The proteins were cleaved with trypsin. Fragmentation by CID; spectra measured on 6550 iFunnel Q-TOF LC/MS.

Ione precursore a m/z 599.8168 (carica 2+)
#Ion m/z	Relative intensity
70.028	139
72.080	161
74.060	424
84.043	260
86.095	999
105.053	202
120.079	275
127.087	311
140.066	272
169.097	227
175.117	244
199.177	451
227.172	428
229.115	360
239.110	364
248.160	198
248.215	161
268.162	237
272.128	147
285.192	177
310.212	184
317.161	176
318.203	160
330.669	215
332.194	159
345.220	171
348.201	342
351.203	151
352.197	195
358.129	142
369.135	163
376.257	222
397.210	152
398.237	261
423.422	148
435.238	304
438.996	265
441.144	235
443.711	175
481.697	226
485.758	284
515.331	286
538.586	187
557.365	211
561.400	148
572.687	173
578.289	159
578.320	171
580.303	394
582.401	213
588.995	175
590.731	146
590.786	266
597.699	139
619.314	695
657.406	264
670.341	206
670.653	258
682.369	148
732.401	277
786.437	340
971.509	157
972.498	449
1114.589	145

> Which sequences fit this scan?
1. DITHLPFAER 95%

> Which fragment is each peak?
175.117 = y1, 619.314 = y5, 732.401 = y6, 435.238 = y7(2+), 485.758 = y8(2+), 229.115 = b2, 580.303 = b5, 348.201 = HLP internal, 352.197 = ITH internal, 74.060 = imm. T, 84.043 = imm. E-H2O, 86.095 = imm. L/I, 120.079 = imm. F